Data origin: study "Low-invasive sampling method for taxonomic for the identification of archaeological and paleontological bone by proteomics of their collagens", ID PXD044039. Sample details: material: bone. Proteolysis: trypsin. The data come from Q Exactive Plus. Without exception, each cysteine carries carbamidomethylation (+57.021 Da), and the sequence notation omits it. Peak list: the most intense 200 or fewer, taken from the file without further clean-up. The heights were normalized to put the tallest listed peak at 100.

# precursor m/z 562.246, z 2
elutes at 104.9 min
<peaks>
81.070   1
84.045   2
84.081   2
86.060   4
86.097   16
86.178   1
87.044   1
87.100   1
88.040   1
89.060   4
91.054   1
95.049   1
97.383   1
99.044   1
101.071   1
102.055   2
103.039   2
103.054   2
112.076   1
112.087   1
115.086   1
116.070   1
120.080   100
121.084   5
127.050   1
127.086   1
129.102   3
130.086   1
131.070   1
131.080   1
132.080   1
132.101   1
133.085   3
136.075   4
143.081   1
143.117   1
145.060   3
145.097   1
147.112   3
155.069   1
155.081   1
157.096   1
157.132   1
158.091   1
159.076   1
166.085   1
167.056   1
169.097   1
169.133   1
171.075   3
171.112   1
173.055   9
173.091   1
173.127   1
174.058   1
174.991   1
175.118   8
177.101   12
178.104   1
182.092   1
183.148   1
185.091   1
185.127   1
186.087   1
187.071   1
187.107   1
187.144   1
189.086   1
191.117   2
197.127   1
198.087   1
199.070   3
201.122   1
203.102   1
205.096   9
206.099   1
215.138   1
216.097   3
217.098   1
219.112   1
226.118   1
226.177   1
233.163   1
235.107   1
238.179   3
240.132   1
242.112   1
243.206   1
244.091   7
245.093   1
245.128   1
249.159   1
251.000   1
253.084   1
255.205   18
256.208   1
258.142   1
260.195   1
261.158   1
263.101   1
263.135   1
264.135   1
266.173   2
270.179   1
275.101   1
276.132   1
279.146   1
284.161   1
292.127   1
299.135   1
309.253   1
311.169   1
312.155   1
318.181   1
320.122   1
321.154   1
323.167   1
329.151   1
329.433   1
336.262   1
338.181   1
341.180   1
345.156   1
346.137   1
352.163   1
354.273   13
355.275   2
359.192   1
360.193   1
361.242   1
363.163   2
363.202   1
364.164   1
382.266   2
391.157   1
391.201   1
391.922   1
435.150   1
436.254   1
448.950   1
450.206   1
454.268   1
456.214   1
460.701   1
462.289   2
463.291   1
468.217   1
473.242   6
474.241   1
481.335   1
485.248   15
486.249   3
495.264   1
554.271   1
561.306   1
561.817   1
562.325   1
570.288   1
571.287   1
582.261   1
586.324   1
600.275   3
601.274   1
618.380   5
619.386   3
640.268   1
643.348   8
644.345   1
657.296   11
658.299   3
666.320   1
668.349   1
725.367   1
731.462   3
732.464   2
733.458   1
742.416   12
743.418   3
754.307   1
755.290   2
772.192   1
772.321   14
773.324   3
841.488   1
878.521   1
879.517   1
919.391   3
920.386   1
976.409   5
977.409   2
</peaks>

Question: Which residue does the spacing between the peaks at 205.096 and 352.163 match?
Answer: Peak-to-peak difference 147.067; matches phenylalanine (F), residue mass 147.068.

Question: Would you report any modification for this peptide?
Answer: The answer is no.

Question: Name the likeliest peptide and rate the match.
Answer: FGFDGDFYR
Confidence: 99%
Close rivals: none

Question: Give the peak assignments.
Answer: Imm-D at 88.040, Imm-R-NH3 at 112.087, Imm-F at 120.080, Imm-F isotope at 121.084, Imm-Y at 136.075, internal-DG-CO at 145.060, y1-NH3 at 158.091, internal-DG at 173.055, internal-DG isotope at 174.058, y1 at 175.118, a2 at 177.101, a2 isotope at 178.104, b2 at 205.096, b2 isotope at 206.099, internal-FD-CO at 235.107, internal-FD at 263.101, y4-NH3^2+ at 292.127, internal-GFD at 320.122, y2-NH3 at 321.154, y5^2+ at 329.151, y2 at 338.181, b3 at 352.163, internal-FDGD at 435.150, y3-NH3 at 468.217, y3 at 485.248, y3 isotope at 486.249, y4-H2O at 582.261, y4 at 600.275, y4 isotope at 601.274, y5-NH3 at 640.268, y5 at 657.296, y5 isotope at 658.299, y6-H2O at 754.307, y6-NH3 at 755.290, y6 at 772.321, y6 isotope at 773.324, y7 at 919.391, y7 isotope at 920.386, y8 at 976.409, y8 isotope at 977.409